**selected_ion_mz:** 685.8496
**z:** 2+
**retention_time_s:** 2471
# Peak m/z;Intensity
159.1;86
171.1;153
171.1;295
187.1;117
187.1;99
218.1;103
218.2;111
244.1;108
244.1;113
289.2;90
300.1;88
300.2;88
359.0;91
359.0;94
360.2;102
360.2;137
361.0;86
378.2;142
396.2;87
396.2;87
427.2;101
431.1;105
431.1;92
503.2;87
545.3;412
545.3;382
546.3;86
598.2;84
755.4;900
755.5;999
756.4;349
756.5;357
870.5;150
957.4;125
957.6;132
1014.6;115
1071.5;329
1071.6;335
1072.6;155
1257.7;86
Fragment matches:
218.2 → y2
289.2 → y3
360.2 → y4
545.3 → y6
755.5 → y8
378.2 → y8^2+
870.5 → y9
957.6 → y10
1014.6 → y11
1071.6 → y12
1257.7 → y14
171.1 → b2
300.2 → b3
396.2 → b5-18
598.2 → b7-18
756.4 → y8 13C
1072.6 → y12 13C
Putative peptide: LGEGGSDPIGQAAAK (near certain, 99%)
Mods: none; Molecular formula: C57H95N17O22; Calculated monoisotopic mass: 1369.6838 Da; Explained intensity: 49%; Bonds covered: 11 of 14; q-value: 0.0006; Protein match: Glutamate-rich protein 3 (ERICH3, Q5RHP9); Position in protein: 851-865; Measured neutral mass: 1369.685 Da

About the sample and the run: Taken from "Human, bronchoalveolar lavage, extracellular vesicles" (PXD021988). This sample is of Homo sapiens origin. Recorded for this sample: material: bronchoalveolar lavage fluid; extract: large extracellular vesicles; clinical group: lung cancer. Proteolytic enzyme: trypsin. The data come from Orbitrap Fusion Lumos. Fragment masses are of low resolution, good to about 0.5 m/z.